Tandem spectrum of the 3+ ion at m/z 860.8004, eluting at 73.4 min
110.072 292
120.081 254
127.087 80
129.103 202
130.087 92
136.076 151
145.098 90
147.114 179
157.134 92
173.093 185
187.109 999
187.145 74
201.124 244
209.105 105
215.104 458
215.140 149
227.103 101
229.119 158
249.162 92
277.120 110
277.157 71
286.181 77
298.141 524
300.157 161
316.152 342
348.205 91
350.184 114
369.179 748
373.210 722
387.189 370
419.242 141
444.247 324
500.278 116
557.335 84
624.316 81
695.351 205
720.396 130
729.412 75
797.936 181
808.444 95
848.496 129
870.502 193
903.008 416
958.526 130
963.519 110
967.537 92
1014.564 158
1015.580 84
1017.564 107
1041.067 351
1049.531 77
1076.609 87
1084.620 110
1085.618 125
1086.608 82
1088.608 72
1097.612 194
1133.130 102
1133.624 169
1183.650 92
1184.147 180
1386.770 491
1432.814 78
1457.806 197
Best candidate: DVTAIFEPLHAPNVIDKYIAPEK (firm)
Modified residues: none
Monoisotopic mass: 2579.3635 Da
Error: +6.1 ppm
Matched intensity: 84%
Bond coverage: 17 of 22
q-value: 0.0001
Protein: L-lactate dehydrogenase (cytochrome) (CYB2, P00175)
Protein positions: 137-159
Precursor neutral mass: 2579.379 Da
Order not shown by the fragments: D1-V2, P8-L9, P12-V14, P21-E22
Fragment annotation: 110.072 [imm. H], 120.081 [imm. F], 129.103 [y1-H2O], 130.087 [y1-NH3], 136.076 [imm. Y], 145.098 [TA-CO internal], 147.114 [y1], 173.093 [TA internal], 187.109 [y3^2], 201.124 [VT internal], 209.105 [HA internal], 215.104 [b2], 227.103 [EP internal], 229.119 [ID internal], 249.162 [YI-CO internal], 277.120 [FE internal], 277.157 [YI internal], 286.181 [TAI internal], 298.141 [b3-H2O], 316.152 [b3], 348.205 [PLH internal], 369.179 [b4-H2O], 373.210 [y3], 387.189 [b4], 419.242 [PLHA internal], 444.247 [y4], 500.278 [b5], 557.335 [y5], 720.396 [y6], 729.412 [y13^2], 797.936 [y14^2], 848.496 [y7], 903.008 [y16^2], 958.526 [y17-H2O^2], 963.519 [y8], 967.537 [y17^2], 1041.067 [y18^2], 1076.609 [y9], 1088.608 [y19-H2O^2], 1097.612 [y19^2], 1133.130 [y20^2], 1133.624 [y20^2 iso1], 1183.650 [y21^2], 1184.147 [y21^2 iso1], 1386.770 [y12], 1457.806 [y13]

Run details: Source species: Saccharomyces cerevisiae. Recorded for this sample: material: mitochondria; genotype: fmp40 deletion; method: Orbitrap Exploris 480, DDA positive mode. Proteolysis: trypsin. Which fragmentation method? HCD.